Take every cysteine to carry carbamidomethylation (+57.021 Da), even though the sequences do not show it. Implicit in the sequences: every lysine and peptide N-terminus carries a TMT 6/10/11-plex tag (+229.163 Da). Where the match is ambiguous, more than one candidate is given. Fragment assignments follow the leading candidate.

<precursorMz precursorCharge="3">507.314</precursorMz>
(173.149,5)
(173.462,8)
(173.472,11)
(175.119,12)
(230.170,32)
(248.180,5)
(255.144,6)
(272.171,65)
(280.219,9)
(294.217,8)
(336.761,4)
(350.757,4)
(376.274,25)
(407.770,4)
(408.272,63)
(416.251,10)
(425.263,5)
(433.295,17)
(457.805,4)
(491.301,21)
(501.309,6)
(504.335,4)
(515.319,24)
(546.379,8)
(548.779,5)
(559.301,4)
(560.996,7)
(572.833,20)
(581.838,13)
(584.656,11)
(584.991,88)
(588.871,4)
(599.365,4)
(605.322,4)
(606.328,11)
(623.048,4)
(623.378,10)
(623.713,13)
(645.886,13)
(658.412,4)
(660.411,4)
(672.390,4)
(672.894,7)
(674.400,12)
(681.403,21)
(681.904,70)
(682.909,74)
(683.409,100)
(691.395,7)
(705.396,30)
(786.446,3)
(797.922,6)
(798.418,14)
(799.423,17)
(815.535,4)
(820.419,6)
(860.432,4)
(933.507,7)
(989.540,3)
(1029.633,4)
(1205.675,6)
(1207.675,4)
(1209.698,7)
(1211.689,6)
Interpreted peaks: 376.27: y1 | 491.30: y2 | 606.33: y3 | 705.40: y4 | 820.42: y5 | 933.51: y6 | 294.22: b1^2+ | 350.76: b2^2+ | 815.54: b3 | 408.27: b3^2+ | 457.81: b4^2+ | 1029.63: b5 | 515.32: b5^2+ | 572.83: b6^2+ | 501.31: precursor-H2O^3+ | 230.17: tag ion
Call: KLDVDDK, 0.99
Mods: only the fixed ones | Chemical formula: C59[13C]12H121N12[15N]3O20 | Monoisotopic mass: 1518.9226 Da | Explained intensity: 27% | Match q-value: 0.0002 | Protein's organism: Chaetomium thermophilum

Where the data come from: Sample source (organism): Thermochaetoides thermophila. The sample: strain: CGMCC 3.17990; material: mycelium; medium: CCM medium; time: 3 days growth; temperature: 30, 50 and 55 °C mixed in one TMT set; fraction: 14. Protein cleavage by trypsin. Data were collected with HCD fragmentation on Q Exactive Plus.